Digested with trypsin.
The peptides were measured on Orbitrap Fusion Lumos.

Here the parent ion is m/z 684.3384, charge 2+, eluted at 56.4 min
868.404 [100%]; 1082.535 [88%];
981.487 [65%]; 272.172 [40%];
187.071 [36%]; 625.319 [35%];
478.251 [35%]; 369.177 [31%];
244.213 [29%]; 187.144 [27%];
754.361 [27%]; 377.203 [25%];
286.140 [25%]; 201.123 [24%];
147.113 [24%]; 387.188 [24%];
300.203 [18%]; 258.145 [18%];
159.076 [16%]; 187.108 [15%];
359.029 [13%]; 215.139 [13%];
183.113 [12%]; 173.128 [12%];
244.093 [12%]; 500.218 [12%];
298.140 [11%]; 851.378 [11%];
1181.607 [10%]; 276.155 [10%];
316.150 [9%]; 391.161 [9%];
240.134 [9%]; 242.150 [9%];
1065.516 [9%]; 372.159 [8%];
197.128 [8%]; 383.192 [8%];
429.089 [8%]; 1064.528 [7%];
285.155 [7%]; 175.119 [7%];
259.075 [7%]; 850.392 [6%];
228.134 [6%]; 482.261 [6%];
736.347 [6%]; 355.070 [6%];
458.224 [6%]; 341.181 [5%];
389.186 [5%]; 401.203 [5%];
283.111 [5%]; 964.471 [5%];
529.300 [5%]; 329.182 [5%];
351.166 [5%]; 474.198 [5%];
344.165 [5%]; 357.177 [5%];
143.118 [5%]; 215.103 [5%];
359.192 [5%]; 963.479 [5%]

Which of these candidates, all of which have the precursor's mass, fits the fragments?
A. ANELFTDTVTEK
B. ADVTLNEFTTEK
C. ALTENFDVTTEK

Answer: B

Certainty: 0.99
Marked peaks: y1 147.113, a2 159.076, int(VT-CO) 173.128, int(VT-H2O) 183.113, b2 187.071, int(DV-CO) 187.108, int(TL-CO) 187.144, int(TL-H2O) 197.128, int(VT) 201.123, int(DV) 215.103, int(TL) 215.139, int(LN) 228.134, int(NE) 244.093, a3 258.145, y2 276.155, b3 286.140, int(DVT-H2O) 298.140, int(DVT) 316.150, int(TLN) 329.182, int(LNE) 357.177, y3-H2O 359.192, b4-H2O 369.177, y3 377.203, b4 387.188, int(NEF) 391.161, int(TLNE) 458.224, y4 478.251, b5-H2O 482.261, y5 625.319, y6-H2O 736.347, y6 754.361, y7-H2O 850.392, y7-NH3 851.378, y7 868.404, y8-H2O 963.479, y8-NH3 964.471, y8 981.487, y9-H2O 1064.528, y9-NH3 1065.516, y9 1082.535, y10 1181.607